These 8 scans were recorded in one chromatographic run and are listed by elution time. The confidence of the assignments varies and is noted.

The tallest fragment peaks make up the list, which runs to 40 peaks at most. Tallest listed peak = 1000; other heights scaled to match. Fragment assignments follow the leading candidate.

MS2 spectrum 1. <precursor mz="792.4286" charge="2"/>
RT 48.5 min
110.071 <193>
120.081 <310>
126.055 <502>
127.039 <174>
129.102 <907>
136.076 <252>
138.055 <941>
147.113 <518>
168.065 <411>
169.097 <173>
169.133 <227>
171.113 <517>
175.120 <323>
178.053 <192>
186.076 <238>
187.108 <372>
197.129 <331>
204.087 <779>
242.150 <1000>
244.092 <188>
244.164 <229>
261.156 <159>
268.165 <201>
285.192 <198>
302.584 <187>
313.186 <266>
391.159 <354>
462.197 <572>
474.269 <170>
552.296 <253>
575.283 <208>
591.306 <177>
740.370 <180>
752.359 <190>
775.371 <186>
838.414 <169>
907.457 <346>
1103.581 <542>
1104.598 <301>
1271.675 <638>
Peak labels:
242.150	b3
129.102	y1-H2O
1271.675	y12
1103.581	y10
147.113	y1
171.113	b2
907.457	y8
313.186	b4
552.296	y10(2+)
136.076	immonium Y
268.165	internal APV
285.192	a4
474.269	y4
Leading candidate: VAAAPAPVAYQAQAQK
Conf.: 0.90
Other contenders: none
Intensity explained: 41% | Order taken from the database: V1-A2, P5-A6, P7-V8, A9-A12, Q13-Q15

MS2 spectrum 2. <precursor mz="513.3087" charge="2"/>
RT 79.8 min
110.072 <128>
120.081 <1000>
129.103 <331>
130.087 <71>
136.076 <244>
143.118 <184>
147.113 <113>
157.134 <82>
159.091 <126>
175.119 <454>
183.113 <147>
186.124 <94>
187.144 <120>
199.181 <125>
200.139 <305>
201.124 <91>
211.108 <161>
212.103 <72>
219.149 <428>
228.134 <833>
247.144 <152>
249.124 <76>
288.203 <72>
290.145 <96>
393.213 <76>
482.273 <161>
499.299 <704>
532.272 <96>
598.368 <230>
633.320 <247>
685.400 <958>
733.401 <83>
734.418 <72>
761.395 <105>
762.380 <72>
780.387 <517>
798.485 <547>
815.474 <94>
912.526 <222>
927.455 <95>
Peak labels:
685.400	y6
228.134	b2
499.299	y4
798.485	y7
175.119	y1
200.139	a2
598.368	y5
912.526	y8
211.108	b2-NH3
482.273	y4-NH3
183.113	internal IS-H2O
201.124	internal IS
288.203	y2
212.103	internal PN
Leading candidate: INISVPNLR
Conf.: 0.99
Other contenders: none
Intensity explained: 51% | Order taken from the database: P6-N7

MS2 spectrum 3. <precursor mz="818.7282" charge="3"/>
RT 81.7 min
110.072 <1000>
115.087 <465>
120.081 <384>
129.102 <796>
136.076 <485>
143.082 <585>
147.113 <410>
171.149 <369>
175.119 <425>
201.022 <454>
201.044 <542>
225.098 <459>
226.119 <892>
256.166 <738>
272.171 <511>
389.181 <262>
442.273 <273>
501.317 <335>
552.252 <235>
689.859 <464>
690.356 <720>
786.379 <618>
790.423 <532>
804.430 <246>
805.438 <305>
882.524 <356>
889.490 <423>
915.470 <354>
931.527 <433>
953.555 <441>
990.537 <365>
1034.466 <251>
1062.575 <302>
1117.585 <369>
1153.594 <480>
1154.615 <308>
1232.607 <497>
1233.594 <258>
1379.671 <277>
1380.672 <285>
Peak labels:
110.072	immonium H
129.102	y1-H2O
136.076	immonium Y
225.098	b2
147.113	y1
120.081	immonium F
552.252	b5
Leading candidate: HSVNNPYSQFREEYSLDQIK
Conf.: 0.60
Other contenders: none

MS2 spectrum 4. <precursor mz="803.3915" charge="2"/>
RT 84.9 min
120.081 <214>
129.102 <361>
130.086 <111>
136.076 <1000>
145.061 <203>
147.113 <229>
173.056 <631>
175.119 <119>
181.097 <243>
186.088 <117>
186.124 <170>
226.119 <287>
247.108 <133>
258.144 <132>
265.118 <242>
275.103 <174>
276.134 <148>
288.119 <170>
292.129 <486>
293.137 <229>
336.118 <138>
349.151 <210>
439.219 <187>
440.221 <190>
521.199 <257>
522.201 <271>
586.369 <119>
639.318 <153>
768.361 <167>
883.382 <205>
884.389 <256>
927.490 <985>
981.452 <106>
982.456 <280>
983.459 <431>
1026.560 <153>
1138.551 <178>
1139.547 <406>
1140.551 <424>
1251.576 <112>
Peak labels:
136.076	immonium Y
265.118	a2
1138.551	y11-NH3
275.103	b2-H2O
1026.560	y10
175.119	y1
586.369	y6
Leading candidate: EYTGEIPDDAIVGAR
Conf.: 0.55
Other contenders: MERGRFFGWYTR 0.15

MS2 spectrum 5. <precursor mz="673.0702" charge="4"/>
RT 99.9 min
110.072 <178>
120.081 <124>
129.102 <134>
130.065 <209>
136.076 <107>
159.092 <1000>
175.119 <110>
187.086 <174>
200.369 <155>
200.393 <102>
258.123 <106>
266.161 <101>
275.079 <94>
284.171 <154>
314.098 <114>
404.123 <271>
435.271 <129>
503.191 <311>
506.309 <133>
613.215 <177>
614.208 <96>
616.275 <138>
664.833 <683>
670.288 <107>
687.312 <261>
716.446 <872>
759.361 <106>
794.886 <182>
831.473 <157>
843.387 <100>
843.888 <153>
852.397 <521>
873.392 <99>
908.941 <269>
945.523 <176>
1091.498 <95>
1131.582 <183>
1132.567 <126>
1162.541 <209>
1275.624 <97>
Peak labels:
159.092	immonium W
852.397	y14(2+)
503.191	b4
404.123	b3
908.941	y15(2+)
687.312	b6
1162.541	y9
794.886	y13(2+)
110.072	immonium H
284.171	y2
843.888	y14-NH3(2+)
616.275	b5
129.102	y1-H2O
136.076	immonium Y
670.288	b6-NH3
258.123	internal AW
759.361	y12(2+)
266.161	y2-H2O
843.387	y14-H2O(2+)
873.392	b7
1275.624	y10
1091.498	y8
275.079	b2
Leading candidate: C[Carbamidomethyl]NEVIAWLDANQLAEKEEYEHK
Conf.: 0.99
Other contenders: none
Intensity explained: 56% | Order taken from the database: C1-N2, N11-Q12, E15-E20, H21-K22
Apparently also in the isolation window: QSDANDPLAFLR (2+), giving y1 175.119, y3 435.271, y4 506.309, y6 716.446, y7 831.473, y10 1131.582

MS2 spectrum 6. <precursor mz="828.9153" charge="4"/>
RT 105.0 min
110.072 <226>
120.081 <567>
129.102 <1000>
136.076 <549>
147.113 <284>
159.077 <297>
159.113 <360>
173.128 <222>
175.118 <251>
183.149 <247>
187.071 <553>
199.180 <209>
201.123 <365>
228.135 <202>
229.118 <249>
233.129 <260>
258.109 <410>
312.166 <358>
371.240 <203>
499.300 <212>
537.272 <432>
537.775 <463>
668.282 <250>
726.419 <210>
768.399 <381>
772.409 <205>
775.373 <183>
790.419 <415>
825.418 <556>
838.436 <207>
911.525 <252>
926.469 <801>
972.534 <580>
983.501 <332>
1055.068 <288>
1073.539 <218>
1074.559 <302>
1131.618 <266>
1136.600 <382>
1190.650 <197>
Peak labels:
926.469	y9
120.081	immonium F
825.418	y8
768.399	y7
159.113	a2
175.118	y1
371.240	y3
Leading candidate: SVGDGEIVEFSVVVGEKGNEAANVTGPNGEPVR
Conf.: 0.60
Other contenders: none

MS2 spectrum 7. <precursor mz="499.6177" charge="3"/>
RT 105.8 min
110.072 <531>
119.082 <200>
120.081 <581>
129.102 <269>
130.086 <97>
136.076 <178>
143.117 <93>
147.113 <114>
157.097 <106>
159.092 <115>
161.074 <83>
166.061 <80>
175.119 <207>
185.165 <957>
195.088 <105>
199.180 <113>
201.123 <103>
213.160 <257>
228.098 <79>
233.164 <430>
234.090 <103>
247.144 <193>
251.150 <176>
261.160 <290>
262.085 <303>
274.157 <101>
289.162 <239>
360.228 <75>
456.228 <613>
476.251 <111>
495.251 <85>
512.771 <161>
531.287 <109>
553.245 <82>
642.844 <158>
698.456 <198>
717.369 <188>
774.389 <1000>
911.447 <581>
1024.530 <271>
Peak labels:
185.165	a2
120.081	immonium F
1024.530	y10
129.102	y1-H2O
213.160	b2
136.076	immonium Y
512.771	y10(2+)
642.844	y12(2+)
147.113	y1
130.086	y1-NH3
360.228	b3
Leading candidate: LVFIYTSGTTGLPK
Conf.: 0.40
Other contenders: none

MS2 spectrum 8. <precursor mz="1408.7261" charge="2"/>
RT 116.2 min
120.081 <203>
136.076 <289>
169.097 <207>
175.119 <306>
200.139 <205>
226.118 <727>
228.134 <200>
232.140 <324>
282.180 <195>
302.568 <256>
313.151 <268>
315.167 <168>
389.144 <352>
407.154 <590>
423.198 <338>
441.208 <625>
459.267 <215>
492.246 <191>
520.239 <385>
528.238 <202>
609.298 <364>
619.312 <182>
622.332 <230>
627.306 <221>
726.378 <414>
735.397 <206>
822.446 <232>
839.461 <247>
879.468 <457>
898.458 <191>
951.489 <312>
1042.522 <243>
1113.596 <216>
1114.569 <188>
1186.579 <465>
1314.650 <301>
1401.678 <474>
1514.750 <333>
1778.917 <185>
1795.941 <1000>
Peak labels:
407.154	b3
1401.678	b12-H2O
520.239	b4
389.144	b3-H2O
136.076	immonium Y
1042.522	y20-NH3(2+)
1113.596	y11
228.134	internal LGG
492.246	a4
619.312	b5
315.167	internal LGGS
Leading candidate: EYNLVPIVAEQYGNLGGSYYAVAVVK
Conf.: 0.40
Other contenders: none

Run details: The sample material stems from Tenebrio molitor. Sample conditions: material: ovary; time: 1 days post-eclosion. The digest was prepared with trypsin. MS2 spectra: HCD, acquired on Q Exactive HF.